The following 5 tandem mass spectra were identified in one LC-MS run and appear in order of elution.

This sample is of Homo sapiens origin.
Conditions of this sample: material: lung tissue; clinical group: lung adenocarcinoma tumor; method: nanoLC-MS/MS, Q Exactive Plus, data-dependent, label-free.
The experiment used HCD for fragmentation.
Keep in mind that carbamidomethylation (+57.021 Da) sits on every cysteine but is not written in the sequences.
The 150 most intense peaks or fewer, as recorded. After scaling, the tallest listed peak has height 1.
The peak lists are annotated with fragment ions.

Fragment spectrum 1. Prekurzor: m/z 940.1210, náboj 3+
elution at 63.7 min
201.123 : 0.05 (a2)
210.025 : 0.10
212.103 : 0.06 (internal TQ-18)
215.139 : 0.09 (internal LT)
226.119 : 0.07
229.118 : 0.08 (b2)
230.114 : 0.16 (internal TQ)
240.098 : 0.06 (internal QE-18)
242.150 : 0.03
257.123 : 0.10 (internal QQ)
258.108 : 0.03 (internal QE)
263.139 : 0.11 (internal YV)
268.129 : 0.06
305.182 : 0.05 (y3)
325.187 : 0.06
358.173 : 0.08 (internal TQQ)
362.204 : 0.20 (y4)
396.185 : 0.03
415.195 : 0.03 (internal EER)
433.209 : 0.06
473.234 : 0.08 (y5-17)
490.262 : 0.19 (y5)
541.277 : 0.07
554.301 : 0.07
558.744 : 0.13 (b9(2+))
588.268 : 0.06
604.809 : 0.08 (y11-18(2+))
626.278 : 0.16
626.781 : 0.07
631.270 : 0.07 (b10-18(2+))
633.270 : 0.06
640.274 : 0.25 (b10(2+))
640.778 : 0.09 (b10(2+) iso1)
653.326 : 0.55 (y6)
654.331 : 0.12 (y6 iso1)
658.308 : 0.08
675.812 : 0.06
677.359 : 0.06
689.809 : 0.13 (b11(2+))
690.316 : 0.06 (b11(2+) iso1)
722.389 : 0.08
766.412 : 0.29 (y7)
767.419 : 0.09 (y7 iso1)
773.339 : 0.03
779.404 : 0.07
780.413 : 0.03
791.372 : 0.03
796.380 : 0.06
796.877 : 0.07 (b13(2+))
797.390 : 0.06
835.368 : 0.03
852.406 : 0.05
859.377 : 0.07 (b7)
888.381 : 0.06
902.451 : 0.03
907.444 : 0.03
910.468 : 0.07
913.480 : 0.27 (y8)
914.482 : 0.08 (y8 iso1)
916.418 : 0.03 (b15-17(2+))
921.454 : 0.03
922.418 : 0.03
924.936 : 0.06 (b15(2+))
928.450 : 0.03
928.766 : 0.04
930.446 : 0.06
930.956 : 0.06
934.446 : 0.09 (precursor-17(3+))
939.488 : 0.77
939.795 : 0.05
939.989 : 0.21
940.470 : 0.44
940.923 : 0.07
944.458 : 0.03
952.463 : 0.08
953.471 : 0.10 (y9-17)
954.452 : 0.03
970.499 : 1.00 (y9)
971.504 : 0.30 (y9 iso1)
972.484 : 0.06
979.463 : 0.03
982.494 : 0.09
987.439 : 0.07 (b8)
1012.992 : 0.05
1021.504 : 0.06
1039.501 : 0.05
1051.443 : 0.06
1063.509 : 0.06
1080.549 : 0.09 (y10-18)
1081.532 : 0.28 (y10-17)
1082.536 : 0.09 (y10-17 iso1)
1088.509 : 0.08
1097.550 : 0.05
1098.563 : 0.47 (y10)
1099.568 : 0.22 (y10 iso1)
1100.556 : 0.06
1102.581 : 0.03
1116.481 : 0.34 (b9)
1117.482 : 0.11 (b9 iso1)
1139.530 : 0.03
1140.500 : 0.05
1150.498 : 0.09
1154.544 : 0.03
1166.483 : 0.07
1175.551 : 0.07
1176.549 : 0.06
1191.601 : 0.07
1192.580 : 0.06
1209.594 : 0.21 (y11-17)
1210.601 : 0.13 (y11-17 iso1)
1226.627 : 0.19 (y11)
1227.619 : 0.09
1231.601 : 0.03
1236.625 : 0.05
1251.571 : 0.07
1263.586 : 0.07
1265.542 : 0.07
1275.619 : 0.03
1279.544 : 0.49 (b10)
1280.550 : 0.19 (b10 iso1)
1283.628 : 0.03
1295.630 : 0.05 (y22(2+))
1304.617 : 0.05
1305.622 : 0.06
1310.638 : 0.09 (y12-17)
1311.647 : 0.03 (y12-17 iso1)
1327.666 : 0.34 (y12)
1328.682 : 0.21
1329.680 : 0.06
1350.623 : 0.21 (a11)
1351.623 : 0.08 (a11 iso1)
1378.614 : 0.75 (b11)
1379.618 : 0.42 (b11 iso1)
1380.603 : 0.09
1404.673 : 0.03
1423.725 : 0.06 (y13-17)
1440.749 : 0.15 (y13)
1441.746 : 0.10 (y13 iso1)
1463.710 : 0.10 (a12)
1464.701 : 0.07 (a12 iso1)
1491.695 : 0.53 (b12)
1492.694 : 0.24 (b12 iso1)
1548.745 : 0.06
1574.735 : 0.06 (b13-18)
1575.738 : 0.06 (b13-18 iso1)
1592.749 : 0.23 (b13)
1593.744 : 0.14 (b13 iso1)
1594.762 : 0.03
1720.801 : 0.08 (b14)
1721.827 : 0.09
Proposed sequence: LDSEEERQEYVLTQQGFIYQGSAK, firm, 99%
Modifications: none | Formula: C123H188N32O44

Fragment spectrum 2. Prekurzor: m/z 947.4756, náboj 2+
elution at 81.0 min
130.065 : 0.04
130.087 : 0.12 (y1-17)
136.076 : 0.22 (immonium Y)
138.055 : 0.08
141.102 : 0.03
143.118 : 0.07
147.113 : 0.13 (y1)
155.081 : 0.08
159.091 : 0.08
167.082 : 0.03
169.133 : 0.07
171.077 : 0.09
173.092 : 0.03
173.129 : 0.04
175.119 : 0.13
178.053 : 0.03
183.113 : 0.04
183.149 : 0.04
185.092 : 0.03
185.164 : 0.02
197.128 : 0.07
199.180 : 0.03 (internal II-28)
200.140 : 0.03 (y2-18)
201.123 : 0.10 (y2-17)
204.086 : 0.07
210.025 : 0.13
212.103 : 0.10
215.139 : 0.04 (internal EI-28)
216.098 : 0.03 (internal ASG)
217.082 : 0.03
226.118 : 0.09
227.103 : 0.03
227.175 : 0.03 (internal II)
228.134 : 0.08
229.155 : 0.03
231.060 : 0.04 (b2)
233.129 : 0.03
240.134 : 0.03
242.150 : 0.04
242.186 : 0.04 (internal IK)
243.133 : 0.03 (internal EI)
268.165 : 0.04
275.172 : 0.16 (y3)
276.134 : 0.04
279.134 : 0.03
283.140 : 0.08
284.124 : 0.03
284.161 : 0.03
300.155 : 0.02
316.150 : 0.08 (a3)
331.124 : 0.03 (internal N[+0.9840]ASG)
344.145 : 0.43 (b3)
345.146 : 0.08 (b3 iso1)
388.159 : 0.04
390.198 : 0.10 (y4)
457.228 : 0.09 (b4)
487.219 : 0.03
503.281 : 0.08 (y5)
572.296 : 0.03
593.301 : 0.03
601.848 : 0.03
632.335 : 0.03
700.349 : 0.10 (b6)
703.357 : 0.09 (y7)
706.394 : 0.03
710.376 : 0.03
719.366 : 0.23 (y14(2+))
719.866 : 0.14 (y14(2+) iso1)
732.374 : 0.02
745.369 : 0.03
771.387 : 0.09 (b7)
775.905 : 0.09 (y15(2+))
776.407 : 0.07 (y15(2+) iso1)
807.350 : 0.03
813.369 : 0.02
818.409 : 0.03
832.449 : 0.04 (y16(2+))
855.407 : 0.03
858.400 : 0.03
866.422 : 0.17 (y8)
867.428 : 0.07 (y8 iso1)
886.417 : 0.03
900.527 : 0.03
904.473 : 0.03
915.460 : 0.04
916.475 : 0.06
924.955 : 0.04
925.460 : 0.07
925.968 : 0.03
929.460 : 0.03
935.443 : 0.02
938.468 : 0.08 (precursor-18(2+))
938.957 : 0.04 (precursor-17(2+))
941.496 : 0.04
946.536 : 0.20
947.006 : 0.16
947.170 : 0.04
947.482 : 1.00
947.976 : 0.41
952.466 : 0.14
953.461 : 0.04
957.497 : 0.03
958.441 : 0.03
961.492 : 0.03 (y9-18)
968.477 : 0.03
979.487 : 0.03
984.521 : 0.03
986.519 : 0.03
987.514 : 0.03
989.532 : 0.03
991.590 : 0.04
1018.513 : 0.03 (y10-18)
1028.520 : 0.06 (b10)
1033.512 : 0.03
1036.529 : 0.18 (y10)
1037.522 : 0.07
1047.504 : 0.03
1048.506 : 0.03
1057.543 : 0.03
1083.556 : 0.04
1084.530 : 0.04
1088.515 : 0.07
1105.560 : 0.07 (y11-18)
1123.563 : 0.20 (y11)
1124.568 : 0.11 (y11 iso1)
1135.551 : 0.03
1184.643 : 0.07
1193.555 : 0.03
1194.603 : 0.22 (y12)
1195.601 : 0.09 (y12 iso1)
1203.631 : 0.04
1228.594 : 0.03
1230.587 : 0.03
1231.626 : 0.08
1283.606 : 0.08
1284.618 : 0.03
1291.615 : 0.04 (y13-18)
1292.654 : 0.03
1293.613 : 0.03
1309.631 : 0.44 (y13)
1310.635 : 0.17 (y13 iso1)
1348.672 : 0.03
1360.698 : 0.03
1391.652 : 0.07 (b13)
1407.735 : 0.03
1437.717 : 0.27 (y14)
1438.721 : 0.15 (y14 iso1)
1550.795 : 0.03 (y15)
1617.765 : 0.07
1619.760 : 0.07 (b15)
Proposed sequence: DDIIKN[+0.9840]ASGIYAEIDGAK, firm, 99%
Modifications: deamidation on N6 | Formula: C82H132N20O31

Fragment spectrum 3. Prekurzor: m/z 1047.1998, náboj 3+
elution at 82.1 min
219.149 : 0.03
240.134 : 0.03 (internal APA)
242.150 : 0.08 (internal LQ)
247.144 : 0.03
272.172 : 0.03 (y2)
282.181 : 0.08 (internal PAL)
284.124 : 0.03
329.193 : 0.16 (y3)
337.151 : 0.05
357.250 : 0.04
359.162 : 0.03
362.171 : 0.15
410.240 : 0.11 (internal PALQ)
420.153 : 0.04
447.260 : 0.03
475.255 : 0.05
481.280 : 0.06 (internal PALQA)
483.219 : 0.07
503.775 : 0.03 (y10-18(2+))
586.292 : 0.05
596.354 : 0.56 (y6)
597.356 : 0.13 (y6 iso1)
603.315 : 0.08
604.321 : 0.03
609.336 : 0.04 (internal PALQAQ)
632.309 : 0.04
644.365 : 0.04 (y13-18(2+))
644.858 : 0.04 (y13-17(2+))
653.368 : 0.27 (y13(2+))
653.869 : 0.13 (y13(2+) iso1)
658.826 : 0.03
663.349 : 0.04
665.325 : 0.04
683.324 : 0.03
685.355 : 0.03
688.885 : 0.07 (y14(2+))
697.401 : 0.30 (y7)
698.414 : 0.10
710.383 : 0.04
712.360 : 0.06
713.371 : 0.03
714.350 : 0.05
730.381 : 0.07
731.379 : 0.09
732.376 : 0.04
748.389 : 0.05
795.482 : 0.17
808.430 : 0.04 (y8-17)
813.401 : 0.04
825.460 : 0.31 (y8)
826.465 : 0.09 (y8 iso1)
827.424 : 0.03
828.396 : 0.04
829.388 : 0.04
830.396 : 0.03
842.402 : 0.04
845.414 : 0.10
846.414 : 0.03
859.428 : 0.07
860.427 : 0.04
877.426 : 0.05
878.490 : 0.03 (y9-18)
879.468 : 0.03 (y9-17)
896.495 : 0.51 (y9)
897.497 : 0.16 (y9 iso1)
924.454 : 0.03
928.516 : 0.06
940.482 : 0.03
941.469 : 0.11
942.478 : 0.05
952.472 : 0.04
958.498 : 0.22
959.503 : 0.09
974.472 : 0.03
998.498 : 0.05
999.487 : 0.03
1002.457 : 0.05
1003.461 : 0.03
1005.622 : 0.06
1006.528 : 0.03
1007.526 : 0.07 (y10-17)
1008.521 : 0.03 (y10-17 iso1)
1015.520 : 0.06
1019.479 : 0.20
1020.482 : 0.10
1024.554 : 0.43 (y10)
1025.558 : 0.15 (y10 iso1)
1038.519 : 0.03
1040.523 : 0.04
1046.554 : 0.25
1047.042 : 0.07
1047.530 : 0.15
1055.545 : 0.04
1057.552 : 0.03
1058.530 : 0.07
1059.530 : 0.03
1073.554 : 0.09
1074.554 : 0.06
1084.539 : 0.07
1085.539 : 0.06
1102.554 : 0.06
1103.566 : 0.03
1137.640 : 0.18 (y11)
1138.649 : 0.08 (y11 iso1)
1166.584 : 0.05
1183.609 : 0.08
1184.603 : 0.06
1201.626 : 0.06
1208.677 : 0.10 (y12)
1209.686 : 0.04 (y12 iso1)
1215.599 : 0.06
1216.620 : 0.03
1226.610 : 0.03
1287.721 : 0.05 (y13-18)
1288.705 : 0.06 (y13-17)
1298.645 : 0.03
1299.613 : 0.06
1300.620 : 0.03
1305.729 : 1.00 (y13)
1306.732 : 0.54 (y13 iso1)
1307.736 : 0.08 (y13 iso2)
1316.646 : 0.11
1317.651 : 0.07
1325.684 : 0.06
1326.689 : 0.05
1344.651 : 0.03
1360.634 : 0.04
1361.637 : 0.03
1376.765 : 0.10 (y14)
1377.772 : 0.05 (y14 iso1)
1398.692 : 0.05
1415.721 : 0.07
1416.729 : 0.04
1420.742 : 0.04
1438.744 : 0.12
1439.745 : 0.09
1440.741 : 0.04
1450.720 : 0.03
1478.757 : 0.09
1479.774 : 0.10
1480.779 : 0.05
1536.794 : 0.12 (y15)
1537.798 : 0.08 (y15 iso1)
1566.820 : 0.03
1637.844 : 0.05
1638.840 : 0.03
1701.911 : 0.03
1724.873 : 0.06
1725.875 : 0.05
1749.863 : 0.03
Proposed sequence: [+43.0058]-FDLQQNLGSVNVSTGCAPALQAQTPGLGPR, good, 90%
Modifications: carbamylation on the N-terminus | Formula: C133H215N41O45S

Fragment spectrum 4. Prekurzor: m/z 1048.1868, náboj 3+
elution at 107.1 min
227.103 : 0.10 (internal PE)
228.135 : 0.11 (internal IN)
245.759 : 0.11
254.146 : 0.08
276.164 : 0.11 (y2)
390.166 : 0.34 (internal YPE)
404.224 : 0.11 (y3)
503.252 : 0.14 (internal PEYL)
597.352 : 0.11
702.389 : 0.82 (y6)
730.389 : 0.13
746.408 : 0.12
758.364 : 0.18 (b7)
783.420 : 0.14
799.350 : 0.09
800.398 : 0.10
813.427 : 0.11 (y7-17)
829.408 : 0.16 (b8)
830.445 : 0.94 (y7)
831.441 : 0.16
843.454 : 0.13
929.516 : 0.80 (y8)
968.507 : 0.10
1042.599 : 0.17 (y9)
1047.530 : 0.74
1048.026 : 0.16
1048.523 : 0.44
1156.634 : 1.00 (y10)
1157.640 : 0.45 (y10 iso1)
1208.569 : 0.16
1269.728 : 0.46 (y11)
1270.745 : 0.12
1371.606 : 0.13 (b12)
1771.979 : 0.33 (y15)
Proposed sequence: SATQEQIAESYYPEYLINLVQGQLQTR, good, 90%
Modifications: none | Formula: C139H216N36O47

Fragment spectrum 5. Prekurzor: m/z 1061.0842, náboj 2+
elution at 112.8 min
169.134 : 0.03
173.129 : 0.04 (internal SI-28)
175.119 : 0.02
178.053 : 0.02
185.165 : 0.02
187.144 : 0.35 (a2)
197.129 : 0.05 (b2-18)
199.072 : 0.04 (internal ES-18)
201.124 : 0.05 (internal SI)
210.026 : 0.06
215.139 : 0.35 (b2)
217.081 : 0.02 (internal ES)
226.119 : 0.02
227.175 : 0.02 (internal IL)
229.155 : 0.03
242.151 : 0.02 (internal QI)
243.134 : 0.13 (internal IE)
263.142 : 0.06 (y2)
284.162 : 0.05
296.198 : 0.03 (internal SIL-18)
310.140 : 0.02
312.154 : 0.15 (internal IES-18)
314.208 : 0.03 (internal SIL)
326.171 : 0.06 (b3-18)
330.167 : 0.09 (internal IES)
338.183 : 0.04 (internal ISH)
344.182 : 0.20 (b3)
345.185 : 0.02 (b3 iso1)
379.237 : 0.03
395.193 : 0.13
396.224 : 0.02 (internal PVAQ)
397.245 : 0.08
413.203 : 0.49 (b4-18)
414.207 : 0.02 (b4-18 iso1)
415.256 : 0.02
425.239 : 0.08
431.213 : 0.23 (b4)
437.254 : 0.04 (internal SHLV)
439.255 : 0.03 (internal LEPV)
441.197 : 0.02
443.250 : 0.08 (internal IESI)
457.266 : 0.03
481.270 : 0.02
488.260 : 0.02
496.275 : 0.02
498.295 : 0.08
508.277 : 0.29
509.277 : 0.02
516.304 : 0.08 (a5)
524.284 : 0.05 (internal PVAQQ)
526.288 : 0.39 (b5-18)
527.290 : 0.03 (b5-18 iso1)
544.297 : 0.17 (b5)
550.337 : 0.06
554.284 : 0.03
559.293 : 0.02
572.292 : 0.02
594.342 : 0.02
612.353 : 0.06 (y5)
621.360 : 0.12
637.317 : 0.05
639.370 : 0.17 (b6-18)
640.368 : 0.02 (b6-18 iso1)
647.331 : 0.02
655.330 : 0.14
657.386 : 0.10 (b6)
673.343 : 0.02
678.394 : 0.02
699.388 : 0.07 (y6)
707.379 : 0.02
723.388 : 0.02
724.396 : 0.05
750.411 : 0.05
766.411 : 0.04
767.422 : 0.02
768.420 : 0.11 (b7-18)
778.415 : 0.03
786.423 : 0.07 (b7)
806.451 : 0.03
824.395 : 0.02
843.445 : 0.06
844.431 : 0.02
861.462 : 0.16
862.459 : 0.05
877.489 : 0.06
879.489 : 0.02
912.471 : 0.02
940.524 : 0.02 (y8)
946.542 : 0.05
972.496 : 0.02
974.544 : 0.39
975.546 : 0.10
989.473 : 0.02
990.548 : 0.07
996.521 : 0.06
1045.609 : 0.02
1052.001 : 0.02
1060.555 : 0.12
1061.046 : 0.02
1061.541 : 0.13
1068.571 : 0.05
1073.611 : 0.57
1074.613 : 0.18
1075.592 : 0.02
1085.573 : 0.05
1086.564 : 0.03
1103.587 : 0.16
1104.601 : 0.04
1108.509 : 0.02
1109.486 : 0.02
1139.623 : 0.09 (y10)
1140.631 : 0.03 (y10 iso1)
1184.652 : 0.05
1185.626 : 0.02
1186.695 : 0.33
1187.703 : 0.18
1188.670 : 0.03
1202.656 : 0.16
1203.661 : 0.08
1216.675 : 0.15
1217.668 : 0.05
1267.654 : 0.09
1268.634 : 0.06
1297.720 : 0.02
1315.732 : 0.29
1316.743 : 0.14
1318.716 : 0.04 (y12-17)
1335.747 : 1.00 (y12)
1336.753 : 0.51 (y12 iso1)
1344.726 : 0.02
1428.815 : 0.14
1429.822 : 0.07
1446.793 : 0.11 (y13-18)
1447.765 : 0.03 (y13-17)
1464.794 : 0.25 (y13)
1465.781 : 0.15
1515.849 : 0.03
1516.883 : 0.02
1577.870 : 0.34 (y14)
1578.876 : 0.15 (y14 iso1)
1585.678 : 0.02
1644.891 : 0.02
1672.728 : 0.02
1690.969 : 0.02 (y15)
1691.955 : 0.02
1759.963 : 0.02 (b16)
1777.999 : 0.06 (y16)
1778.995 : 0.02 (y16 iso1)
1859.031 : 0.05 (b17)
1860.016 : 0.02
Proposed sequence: TIESILEPVAQQISHLVIM, firm, 99%
Modifications: none | Formula: C95H161N23O29S